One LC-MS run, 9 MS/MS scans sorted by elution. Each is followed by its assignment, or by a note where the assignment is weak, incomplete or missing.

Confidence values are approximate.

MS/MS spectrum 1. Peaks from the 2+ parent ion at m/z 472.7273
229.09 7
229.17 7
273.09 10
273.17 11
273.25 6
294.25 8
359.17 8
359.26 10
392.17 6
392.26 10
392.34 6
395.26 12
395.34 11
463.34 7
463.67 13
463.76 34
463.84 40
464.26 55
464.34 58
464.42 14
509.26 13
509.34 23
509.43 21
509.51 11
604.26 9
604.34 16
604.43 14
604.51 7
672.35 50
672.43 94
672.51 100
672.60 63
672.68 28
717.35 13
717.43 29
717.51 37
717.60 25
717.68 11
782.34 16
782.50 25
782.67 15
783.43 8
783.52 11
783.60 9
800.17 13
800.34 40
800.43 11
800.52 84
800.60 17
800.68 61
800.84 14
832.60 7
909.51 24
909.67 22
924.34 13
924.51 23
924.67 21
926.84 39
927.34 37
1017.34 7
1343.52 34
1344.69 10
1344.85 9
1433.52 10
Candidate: SGQYNTFK [85%]
Calculated mass: 943.4399 Da | Explained intensity: 21% | From protein: EDD, DegV family domain protein (TS59_0754, A0AAE2EIR6)
Peaks accounted for:
229.09 7 unassigned
229.17 7 unassigned
273.09 10 unassigned
273.17 11 b3
273.25 6 unassigned
294.25 8 y2
359.17 8 unassigned
359.26 10 unassigned
392.17 6 unassigned
392.26 10 unassigned
392.34 6 unassigned
395.26 12 y3
395.34 11 unassigned
463.34 7 unassigned
463.67 13 unassigned
463.76 34 unassigned
463.84 40 precursor-H2O++
464.26 55 unassigned
464.34 58 unassigned
464.42 14 unassigned
509.26 13 unassigned
509.34 23 y4
509.43 21 unassigned
509.51 11 unassigned
604.26 9 unassigned
604.34 16 unassigned
604.43 14 unassigned
604.51 7 unassigned
672.35 50 unassigned
672.43 94 unassigned
672.51 100 y5
672.60 63 unassigned
672.68 28 unassigned
717.35 13 unassigned
717.43 29 unassigned
717.51 37 unassigned
717.60 25 unassigned
717.68 11 unassigned
782.34 16 unassigned
782.50 25 y6-H2O
782.67 15 unassigned
783.43 8 unassigned
783.52 11 unassigned
783.60 9 unassigned
800.17 13 unassigned
800.34 40 unassigned
800.43 11 unassigned
800.52 84 y6
800.60 17 unassigned
800.68 61 unassigned
800.84 14 unassigned
832.60 7 unassigned
909.51 24 unassigned
909.67 22 unassigned
924.34 13 unassigned
924.51 23 unassigned
924.67 21 unassigned
926.84 39 unassigned
927.34 37 unassigned
1017.34 7 unassigned
1343.52 34 unassigned
1344.69 10 unassigned
1344.85 9 unassigned
1433.52 10 unassigned

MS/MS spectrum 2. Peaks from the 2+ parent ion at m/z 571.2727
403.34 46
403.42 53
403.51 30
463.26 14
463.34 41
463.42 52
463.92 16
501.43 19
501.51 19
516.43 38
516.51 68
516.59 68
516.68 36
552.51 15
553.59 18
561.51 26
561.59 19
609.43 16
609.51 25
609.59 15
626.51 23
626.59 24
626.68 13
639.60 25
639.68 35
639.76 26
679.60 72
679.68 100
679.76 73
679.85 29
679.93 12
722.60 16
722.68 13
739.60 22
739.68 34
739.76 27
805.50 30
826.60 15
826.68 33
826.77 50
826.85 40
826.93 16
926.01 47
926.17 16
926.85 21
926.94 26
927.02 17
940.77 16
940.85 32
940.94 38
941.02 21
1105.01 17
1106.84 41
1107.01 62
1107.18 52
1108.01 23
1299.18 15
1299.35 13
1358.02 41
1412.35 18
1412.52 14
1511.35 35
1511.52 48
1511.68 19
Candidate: [+57.0215]-SGNFYINNR [30%]
Peaks accounted for:
403.34 46 unassigned
403.42 53 y3
403.51 30 unassigned
463.26 14 unassigned
463.34 41 unassigned
463.42 52 b4
463.92 16 unassigned
501.43 19 unassigned
501.51 19 unassigned
516.43 38 unassigned
516.51 68 unassigned
516.59 68 y4
516.68 36 unassigned
552.51 15 unassigned
553.59 18 unassigned
561.51 26 unassigned
561.59 19 unassigned
609.43 16 unassigned
609.51 25 b5-NH3
609.59 15 unassigned
626.51 23 unassigned
626.59 24 b5
626.68 13 unassigned
639.60 25 unassigned
639.68 35 unassigned
639.76 26 unassigned
679.60 72 unassigned
679.68 100 y5
679.76 73 unassigned
679.85 29 unassigned
679.93 12 unassigned
722.60 16 b6-NH3
722.68 13 unassigned
739.60 22 unassigned
739.68 34 b6
739.76 27 unassigned
805.50 30 unassigned
826.60 15 unassigned
826.68 33 unassigned
826.77 50 y6
826.85 40 unassigned
826.93 16 unassigned
926.01 47 unassigned
926.17 16 unassigned
926.85 21 unassigned
926.94 26 unassigned
927.02 17 unassigned
940.77 16 unassigned
940.85 32 unassigned
940.94 38 y7
941.02 21 unassigned
1105.01 17 unassigned
1106.84 41 unassigned
1107.01 62 unassigned
1107.18 52 unassigned
1108.01 23 unassigned
1299.18 15 unassigned
1299.35 13 unassigned
1358.02 41 unassigned
1412.35 18 unassigned
1412.52 14 unassigned
1511.35 35 unassigned
1511.52 48 unassigned
1511.68 19 unassigned

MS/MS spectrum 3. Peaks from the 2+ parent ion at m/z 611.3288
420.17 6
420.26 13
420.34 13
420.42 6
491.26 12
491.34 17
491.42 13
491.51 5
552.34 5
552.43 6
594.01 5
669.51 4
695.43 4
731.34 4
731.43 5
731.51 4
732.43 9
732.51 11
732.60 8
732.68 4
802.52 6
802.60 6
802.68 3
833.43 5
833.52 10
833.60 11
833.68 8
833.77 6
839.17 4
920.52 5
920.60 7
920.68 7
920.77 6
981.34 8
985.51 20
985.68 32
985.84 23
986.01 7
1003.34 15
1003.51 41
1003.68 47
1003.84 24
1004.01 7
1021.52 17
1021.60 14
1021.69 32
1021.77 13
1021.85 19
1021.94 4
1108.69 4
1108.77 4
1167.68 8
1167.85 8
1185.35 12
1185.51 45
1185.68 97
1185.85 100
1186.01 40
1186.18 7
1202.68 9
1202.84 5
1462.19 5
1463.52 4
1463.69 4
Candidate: ISTSTQIAC[+57.0215]LK [90%]
Calculated mass: 1220.6435 Da | Explained intensity: 12% | From protein: Peptide deformylase (def, A0AAE2JTC8)
Peaks accounted for:
420.17 6 unassigned
420.26 13 unassigned
420.34 13 y3
420.42 6 unassigned
491.26 12 unassigned
491.34 17 y4
491.42 13 unassigned
491.51 5 unassigned
552.34 5 unassigned
552.43 6 unassigned
594.01 5 unassigned
669.51 4 unassigned
695.43 4 unassigned
731.34 4 unassigned
731.43 5 b7
731.51 4 unassigned
732.43 9 unassigned
732.51 11 y6
732.60 8 unassigned
732.68 4 unassigned
802.52 6 b8
802.60 6 unassigned
802.68 3 unassigned
833.43 5 unassigned
833.52 10 unassigned
833.60 11 y7
833.68 8 unassigned
833.77 6 unassigned
839.17 4 unassigned
920.52 5 unassigned
920.60 7 y8
920.68 7 unassigned
920.77 6 unassigned
981.34 8 unassigned
985.51 20 unassigned
985.68 32 unassigned
985.84 23 unassigned
986.01 7 unassigned
1003.34 15 unassigned
1003.51 41 unassigned
1003.68 47 unassigned
1003.84 24 unassigned
1004.01 7 unassigned
1021.52 17 unassigned
1021.60 14 unassigned
1021.69 32 y9
1021.77 13 unassigned
1021.85 19 unassigned
1021.94 4 unassigned
1108.69 4 y10
1108.77 4 unassigned
1167.68 8 unassigned
1167.85 8 unassigned
1185.35 12 unassigned
1185.51 45 unassigned
1185.68 97 unassigned
1185.85 100 unassigned
1186.01 40 unassigned
1186.18 7 unassigned
1202.68 9 unassigned
1202.84 5 unassigned
1462.19 5 unassigned
1463.52 4 unassigned
1463.69 4 unassigned

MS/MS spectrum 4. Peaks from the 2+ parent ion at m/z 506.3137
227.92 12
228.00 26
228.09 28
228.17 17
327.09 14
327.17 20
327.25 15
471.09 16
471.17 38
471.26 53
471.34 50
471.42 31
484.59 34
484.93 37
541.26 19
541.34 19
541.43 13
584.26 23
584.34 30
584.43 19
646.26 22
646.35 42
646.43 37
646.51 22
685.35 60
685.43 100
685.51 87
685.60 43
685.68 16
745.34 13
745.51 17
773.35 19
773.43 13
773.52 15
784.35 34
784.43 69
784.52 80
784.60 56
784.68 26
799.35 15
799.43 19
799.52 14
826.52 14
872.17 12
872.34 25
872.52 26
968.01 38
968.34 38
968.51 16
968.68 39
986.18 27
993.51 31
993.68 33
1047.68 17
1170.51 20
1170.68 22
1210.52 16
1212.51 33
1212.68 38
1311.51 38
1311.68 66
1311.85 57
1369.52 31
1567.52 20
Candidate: INVTIPLNK [70%]
Peaks accounted for:
227.92 12 unassigned
228.00 26 unassigned
228.09 28 b2
228.17 17 unassigned
327.09 14 unassigned
327.17 20 b3
327.25 15 unassigned
471.09 16 unassigned
471.17 38 unassigned
471.26 53 y4
471.34 50 unassigned
471.42 31 unassigned
484.59 34 unassigned
484.93 37 unassigned
541.26 19 unassigned
541.34 19 b5
541.43 13 unassigned
584.26 23 unassigned
584.34 30 y5
584.43 19 unassigned
646.26 22 unassigned
646.35 42 unassigned
646.43 37 unassigned
646.51 22 unassigned
685.35 60 unassigned
685.43 100 y6
685.51 87 unassigned
685.60 43 unassigned
685.68 16 unassigned
745.34 13 unassigned
745.51 17 unassigned
773.35 19 unassigned
773.43 13 unassigned
773.52 15 unassigned
784.35 34 unassigned
784.43 69 unassigned
784.52 80 y7
784.60 56 unassigned
784.68 26 unassigned
799.35 15 unassigned
799.43 19 unassigned
799.52 14 unassigned
826.52 14 unassigned
872.17 12 unassigned
872.34 25 unassigned
872.52 26 unassigned
968.01 38 unassigned
968.34 38 unassigned
968.51 16 unassigned
968.68 39 unassigned
986.18 27 unassigned
993.51 31 unassigned
993.68 33 unassigned
1047.68 17 unassigned
1170.51 20 unassigned
1170.68 22 unassigned
1210.52 16 unassigned
1212.51 33 unassigned
1212.68 38 unassigned
1311.51 38 unassigned
1311.68 66 unassigned
1311.85 57 unassigned
1369.52 31 unassigned
1567.52 20 unassigned

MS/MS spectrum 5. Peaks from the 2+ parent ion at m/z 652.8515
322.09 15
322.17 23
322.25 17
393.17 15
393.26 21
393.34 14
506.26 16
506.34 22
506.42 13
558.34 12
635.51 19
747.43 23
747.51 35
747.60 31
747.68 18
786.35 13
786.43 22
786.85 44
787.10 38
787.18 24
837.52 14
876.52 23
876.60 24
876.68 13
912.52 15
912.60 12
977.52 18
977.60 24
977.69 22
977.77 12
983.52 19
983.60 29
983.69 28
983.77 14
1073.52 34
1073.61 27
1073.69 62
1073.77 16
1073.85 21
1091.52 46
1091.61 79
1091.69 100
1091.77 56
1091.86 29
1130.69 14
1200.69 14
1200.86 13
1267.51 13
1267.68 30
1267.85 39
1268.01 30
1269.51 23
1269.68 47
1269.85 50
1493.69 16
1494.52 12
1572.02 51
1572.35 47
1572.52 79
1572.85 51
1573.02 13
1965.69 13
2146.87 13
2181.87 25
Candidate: NVNTELQLAFR [90%]
Calculated mass: 1303.6884 Da | Explained intensity: 20% | From protein: Fructose-1,6-bisphosphate aldolase, class II (fba, A0AAE2JTJ6)
Peaks accounted for:
322.09 15 unassigned
322.17 23 y2
322.25 17 unassigned
393.17 15 unassigned
393.26 21 y3
393.34 14 unassigned
506.26 16 unassigned
506.34 22 y4
506.42 13 unassigned
558.34 12 b5
635.51 19 unassigned
747.43 23 unassigned
747.51 35 y6
747.60 31 unassigned
747.68 18 unassigned
786.35 13 unassigned
786.43 22 unassigned
786.85 44 unassigned
787.10 38 unassigned
787.18 24 unassigned
837.52 14 unassigned
876.52 23 unassigned
876.60 24 y7
876.68 13 unassigned
912.52 15 b8
912.60 12 unassigned
977.52 18 unassigned
977.60 24 y8
977.69 22 unassigned
977.77 12 unassigned
983.52 19 unassigned
983.60 29 b9
983.69 28 unassigned
983.77 14 unassigned
1073.52 34 unassigned
1073.61 27 y9-H2O
1073.69 62 unassigned
1073.77 16 unassigned
1073.85 21 unassigned
1091.52 46 unassigned
1091.61 79 unassigned
1091.69 100 y9
1091.77 56 unassigned
1091.86 29 unassigned
1130.69 14 b10
1200.69 14 unassigned
1200.86 13 unassigned
1267.51 13 unassigned
1267.68 30 unassigned
1267.85 39 unassigned
1268.01 30 unassigned
1269.51 23 unassigned
1269.68 47 unassigned
1269.85 50 unassigned
1493.69 16 unassigned
1494.52 12 unassigned
1572.02 51 unassigned
1572.35 47 unassigned
1572.52 79 unassigned
1572.85 51 unassigned
1573.02 13 unassigned
1965.69 13 unassigned
2146.87 13 unassigned
2181.87 25 unassigned

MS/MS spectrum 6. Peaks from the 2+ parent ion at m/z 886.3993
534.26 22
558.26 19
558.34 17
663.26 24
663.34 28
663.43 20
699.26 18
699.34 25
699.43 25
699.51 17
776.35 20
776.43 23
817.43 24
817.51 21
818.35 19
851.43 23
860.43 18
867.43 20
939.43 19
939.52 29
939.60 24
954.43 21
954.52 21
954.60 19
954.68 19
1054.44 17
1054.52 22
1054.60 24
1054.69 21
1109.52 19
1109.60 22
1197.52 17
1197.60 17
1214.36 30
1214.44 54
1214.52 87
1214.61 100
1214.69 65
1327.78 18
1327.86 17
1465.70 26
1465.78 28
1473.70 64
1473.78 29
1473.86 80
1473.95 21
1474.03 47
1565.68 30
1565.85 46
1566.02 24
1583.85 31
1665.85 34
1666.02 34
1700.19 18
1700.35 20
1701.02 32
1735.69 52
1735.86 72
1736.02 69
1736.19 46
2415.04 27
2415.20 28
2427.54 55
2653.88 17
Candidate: STQQIC[+57.0215]DYIQ[+0.9840]NIC[+57.0215]K [80%]; or STQQIC[+57.0215]DYIQN[+0.9840]IC[+57.0215]K [5%]
The site of the modification is ambiguous.
From protein: Arginine--tRNA ligase (argS, Q6MT14)
Peaks accounted for under the best match:
534.26 22 y4
558.26 19 b5
558.34 17 unassigned
663.26 24 unassigned
663.34 28 y5
663.43 20 unassigned
699.26 18 unassigned
699.34 25 unassigned
699.43 25 unassigned
699.51 17 unassigned
776.35 20 unassigned
776.43 23 y6
817.43 24 unassigned
817.51 21 unassigned
818.35 19 unassigned
851.43 23 unassigned
860.43 18 unassigned
867.43 20 unassigned
939.43 19 unassigned
939.52 29 y7
939.60 24 unassigned
954.43 21 unassigned
954.52 21 unassigned
954.60 19 unassigned
954.68 19 unassigned
1054.44 17 unassigned
1054.52 22 unassigned
1054.60 24 y8
1054.69 21 unassigned
1109.52 19 unassigned
1109.60 22 b9
1197.52 17 unassigned
1197.60 17 y9-NH3
1214.36 30 unassigned
1214.44 54 unassigned
1214.52 87 unassigned
1214.61 100 y9
1214.69 65 unassigned
1327.78 18 y10
1327.86 17 unassigned
1465.70 26 unassigned
1465.78 28 b12
1473.70 64 unassigned
1473.78 29 unassigned
1473.86 80 unassigned
1473.95 21 unassigned
1474.03 47 unassigned
1565.68 30 unassigned
1565.85 46 unassigned
1566.02 24 unassigned
1583.85 31 y12
1665.85 34 unassigned
1666.02 34 unassigned
1700.19 18 unassigned
1700.35 20 unassigned
1701.02 32 unassigned
1735.69 52 unassigned
1735.86 72 unassigned
1736.02 69 unassigned
1736.19 46 unassigned
2415.04 27 unassigned
2415.20 28 unassigned
2427.54 55 unassigned
2653.88 17 unassigned

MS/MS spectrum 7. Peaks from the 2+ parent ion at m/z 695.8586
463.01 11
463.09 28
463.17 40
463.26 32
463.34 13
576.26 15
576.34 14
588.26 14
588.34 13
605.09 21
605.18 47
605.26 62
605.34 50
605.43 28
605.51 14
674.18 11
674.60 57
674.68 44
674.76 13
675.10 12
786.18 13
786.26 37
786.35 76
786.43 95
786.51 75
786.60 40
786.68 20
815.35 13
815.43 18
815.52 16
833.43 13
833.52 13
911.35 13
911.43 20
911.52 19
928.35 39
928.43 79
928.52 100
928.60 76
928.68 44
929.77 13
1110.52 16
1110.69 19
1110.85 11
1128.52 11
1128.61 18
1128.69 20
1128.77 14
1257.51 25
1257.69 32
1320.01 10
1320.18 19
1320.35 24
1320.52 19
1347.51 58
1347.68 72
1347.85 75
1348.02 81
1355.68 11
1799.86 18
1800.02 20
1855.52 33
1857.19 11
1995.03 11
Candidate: LVDNYPIISIED [90%]
Calculated mass: 1389.7028 Da | Explained intensity: 22% | From protein: Enolase (eno, Q6MTZ2)
Peaks accounted for:
463.01 11 unassigned
463.09 28 unassigned
463.17 40 y4
463.26 32 unassigned
463.34 13 unassigned
576.26 15 y5
576.34 14 unassigned
588.26 14 b5-NH3
588.34 13 unassigned
605.09 21 unassigned
605.18 47 unassigned
605.26 62 b5
605.34 50 unassigned
605.43 28 unassigned
605.51 14 unassigned
674.18 11 unassigned
674.60 57 unassigned
674.68 44 unassigned
674.76 13 unassigned
675.10 12 unassigned
786.18 13 unassigned
786.26 37 unassigned
786.35 76 unassigned
786.43 95 y7
786.51 75 unassigned
786.60 40 unassigned
786.68 20 unassigned
815.35 13 unassigned
815.43 18 b7
815.52 16 unassigned
833.43 13 unassigned
833.52 13 unassigned
911.35 13 unassigned
911.43 20 b8-NH3
911.52 19 unassigned
928.35 39 unassigned
928.43 79 unassigned
928.52 100 b8
928.60 76 unassigned
928.68 44 unassigned
929.77 13 unassigned
1110.52 16 unassigned
1110.69 19 b10-H2O
1110.85 11 unassigned
1128.52 11 unassigned
1128.61 18 unassigned
1128.69 20 b10
1128.77 14 unassigned
1257.51 25 unassigned
1257.69 32 b11
1320.01 10 unassigned
1320.18 19 unassigned
1320.35 24 unassigned
1320.52 19 unassigned
1347.51 58 unassigned
1347.68 72 unassigned
1347.85 75 unassigned
1348.02 81 unassigned
1355.68 11 unassigned
1799.86 18 unassigned
1800.02 20 unassigned
1855.52 33 unassigned
1857.19 11 unassigned
1995.03 11 unassigned

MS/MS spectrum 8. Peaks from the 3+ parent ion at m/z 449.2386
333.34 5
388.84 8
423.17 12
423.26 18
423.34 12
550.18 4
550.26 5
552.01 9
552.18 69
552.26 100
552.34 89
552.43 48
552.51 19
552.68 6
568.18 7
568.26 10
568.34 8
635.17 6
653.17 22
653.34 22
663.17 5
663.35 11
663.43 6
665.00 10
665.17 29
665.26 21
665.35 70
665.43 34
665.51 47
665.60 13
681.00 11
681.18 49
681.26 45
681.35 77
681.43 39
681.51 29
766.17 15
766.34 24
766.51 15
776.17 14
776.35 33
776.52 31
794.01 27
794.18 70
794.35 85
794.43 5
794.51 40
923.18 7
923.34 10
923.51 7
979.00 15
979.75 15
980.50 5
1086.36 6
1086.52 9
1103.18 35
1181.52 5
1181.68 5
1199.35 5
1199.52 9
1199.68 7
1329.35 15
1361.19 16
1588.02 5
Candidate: EHVSDLLEYLK [99%]
Calculated mass: 1344.6925 Da | Explained intensity: 28% | From protein: thioredoxin-dependent peroxiredoxin (TS59_0054, A0AAE2EJN1)
Peaks accounted for:
333.34 5 y5++
388.84 8 b7-H2O++
423.17 12 unassigned
423.26 18 y3
423.34 12 unassigned
550.18 4 unassigned
550.26 5 b5-H2O
552.01 9 unassigned
552.18 69 unassigned
552.26 100 y4
552.34 89 unassigned
552.43 48 unassigned
552.51 19 unassigned
552.68 6 unassigned
568.18 7 unassigned
568.26 10 b5
568.34 8 unassigned
635.17 6 unassigned
653.17 22 unassigned
653.34 22 unassigned
663.17 5 unassigned
663.35 11 b6-H2O
663.43 6 unassigned
665.00 10 unassigned
665.17 29 unassigned
665.26 21 unassigned
665.35 70 y5
665.43 34 unassigned
665.51 47 unassigned
665.60 13 unassigned
681.00 11 unassigned
681.18 49 unassigned
681.26 45 unassigned
681.35 77 b6
681.43 39 unassigned
681.51 29 unassigned
766.17 15 unassigned
766.34 24 unassigned
766.51 15 unassigned
776.17 14 unassigned
776.35 33 unassigned
776.52 31 unassigned
794.01 27 unassigned
794.18 70 unassigned
794.35 85 b7
794.43 5 unassigned
794.51 40 unassigned
923.18 7 unassigned
923.34 10 b8
923.51 7 unassigned
979.00 15 unassigned
979.75 15 unassigned
980.50 5 y8
1086.36 6 unassigned
1086.52 9 b9
1103.18 35 unassigned
1181.52 5 unassigned
1181.68 5 b10-H2O
1199.35 5 unassigned
1199.52 9 b10
1199.68 7 unassigned
1329.35 15 unassigned
1361.19 16 unassigned
1588.02 5 unassigned

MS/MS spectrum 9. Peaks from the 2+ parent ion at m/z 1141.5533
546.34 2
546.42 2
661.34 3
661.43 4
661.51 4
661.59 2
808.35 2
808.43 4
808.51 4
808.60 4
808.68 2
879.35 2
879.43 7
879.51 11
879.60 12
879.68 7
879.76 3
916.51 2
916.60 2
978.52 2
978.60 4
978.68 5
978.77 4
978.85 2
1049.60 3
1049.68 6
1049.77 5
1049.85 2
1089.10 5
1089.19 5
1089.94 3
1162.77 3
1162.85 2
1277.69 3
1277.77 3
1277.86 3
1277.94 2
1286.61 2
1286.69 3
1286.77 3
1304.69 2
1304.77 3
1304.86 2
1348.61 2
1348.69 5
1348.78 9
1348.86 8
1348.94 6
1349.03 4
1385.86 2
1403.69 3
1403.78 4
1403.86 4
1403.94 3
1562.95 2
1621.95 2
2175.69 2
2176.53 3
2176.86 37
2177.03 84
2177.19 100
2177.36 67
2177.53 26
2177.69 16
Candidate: SGETEDTTIADLAVAFN[+0.9840]TGQIK [70%]; or SGETEDTTIADLAVAFNTGQ[+0.9840]IK [10%]
The site of the modification is ambiguous.
From protein: Enolase (eno, Q6MTZ2)
Peaks accounted for under the best match:
546.34 2 unassigned
546.42 2 y5
661.34 3 unassigned
661.43 4 y6
661.51 4 unassigned
661.59 2 unassigned
808.35 2 unassigned
808.43 4 unassigned
808.51 4 y7
808.60 4 unassigned
808.68 2 unassigned
879.35 2 unassigned
879.43 7 unassigned
879.51 11 unassigned
879.60 12 y8
879.68 7 unassigned
879.76 3 unassigned
916.51 2 unassigned
916.60 2 b9-H2O
978.52 2 unassigned
978.60 4 unassigned
978.68 5 y9
978.77 4 unassigned
978.85 2 unassigned
1049.60 3 unassigned
1049.68 6 y10
1049.77 5 unassigned
1049.85 2 unassigned
1089.10 5 unassigned
1089.19 5 unassigned
1089.94 3 unassigned
1162.77 3 y11
1162.85 2 unassigned
1277.69 3 unassigned
1277.77 3 y12
1277.86 3 unassigned
1277.94 2 unassigned
1286.61 2 unassigned
1286.69 3 b13-H2O
1286.77 3 unassigned
1304.69 2 unassigned
1304.77 3 b13
1304.86 2 unassigned
1348.61 2 unassigned
1348.69 5 unassigned
1348.78 9 y13
1348.86 8 unassigned
1348.94 6 unassigned
1349.03 4 unassigned
1385.86 2 b14-H2O
1403.69 3 unassigned
1403.78 4 unassigned
1403.86 4 b14
1403.94 3 unassigned
1562.95 2 y15
1621.95 2 b16
2175.69 2 unassigned
2176.53 3 unassigned
2176.86 37 unassigned
2177.03 84 unassigned
2177.19 100 y21-H2O
2177.36 67 unassigned
2177.53 26 unassigned
2177.69 16 unassigned

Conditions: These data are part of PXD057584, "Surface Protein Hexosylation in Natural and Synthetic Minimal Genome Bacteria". The study covers Mycoplasmoides genitalium G37 and Mycoplasma mycoides subsp. capri str. GM12. Recorded for this sample: strain: JCVI-Syn3A; material: membrane-enriched cell fraction; genotype: synthetic minimal genome; medium: SP4 medium with 3 mg/mL maltose; time: stationary phase; extract: trypsin/Lys-C digest, C18 cleanup. The digestion used trypsin. The instrument used was LTQ Orbitrap Velos Pro. MS2 resolution: low (0.5 m/z tolerance).